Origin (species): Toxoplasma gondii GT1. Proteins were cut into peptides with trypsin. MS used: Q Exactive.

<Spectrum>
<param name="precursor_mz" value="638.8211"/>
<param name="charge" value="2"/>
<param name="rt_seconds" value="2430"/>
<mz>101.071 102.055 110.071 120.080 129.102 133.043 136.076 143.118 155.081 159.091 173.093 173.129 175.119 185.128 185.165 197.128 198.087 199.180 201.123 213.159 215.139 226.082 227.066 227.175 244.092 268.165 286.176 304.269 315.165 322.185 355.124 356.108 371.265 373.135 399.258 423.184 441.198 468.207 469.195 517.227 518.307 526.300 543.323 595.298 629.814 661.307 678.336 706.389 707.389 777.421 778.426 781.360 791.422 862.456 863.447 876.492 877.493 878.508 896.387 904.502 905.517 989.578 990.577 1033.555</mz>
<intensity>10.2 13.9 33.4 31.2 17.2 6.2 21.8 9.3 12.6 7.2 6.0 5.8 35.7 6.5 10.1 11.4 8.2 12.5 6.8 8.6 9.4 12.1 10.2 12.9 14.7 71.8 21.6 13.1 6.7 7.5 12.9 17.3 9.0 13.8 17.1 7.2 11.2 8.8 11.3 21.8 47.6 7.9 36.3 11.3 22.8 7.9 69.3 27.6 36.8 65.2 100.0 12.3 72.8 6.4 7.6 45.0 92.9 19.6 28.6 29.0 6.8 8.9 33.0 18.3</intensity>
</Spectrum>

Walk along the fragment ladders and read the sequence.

The uncharged mass of the precursor at m/z 638.8211 (2+) is 1275.628 Da.

Starting from water plus a proton (19.018), the y series reads from the C-terminus:
y1 175.119: +156.101 = R
y2 322.185: +147.066 = F
y4 518.307: +196.122 = a gap (could be P + V, in either order)
y5 678.336: +160.029 = C(+57.02)
y6 791.422: +113.086 = L/I
y7 904.502: +113.080 = L/I
y8 1033.555: +129.053 = E
Beyond the last y ion, up to the whole peptide (MH+): 243.08 = a gap (could be D + Q, or E + N, in either order)

Take a proton (1.007) as the start and read the b series from the N-terminus:
b2 244.092: +243.085 = a gap (could be D + Q, or E + N, or G + W, in either order)
b3 373.135: +129.043 = E

Reading, N- to C-terminus: (243.085 Da)ELLC(+57.02)(196.122 Da)FR (unresolved stretches are given as masses). L is written for L/I.

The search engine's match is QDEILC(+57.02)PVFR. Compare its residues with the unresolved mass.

QD weighs 243.086, for the gap of 243.085.
PV weighs 196.121, for the gap of 196.122.
Total: 1275.628 Da calculated, 1275.628 Da from the precursor.

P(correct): 99%
Ions assigned: 175.119 = y1, 322.185 = y2, 518.307 = y4, 678.336 = y5, 791.422 = y6, 904.502 = y7, 1033.555 = y8, 244.092 = b2, 373.135 = b3, 661.307 = y5-NH3, 226.082 = b2-H2O, 227.066 = b2-NH3, 355.124 = b3-H2O, 356.108 = b3-NH3, 468.207 = b4-H2O, 469.195 = b4-NH3, 101.071 = a1, 629.814 = precursor-H2O 2+, 102.055 = immonium E, 120.080 = immonium F, 133.043 = immonium C(cam)
Likely co-fragmented peptide: ATLLVAYPASIR (2+, m/z 637.88): 173.093 = b2, 286.176 = b3, 399.258 = b4, 543.323 = y5, 706.389 = y6, 777.421 = y7, 876.492 = y8, 989.578 = y9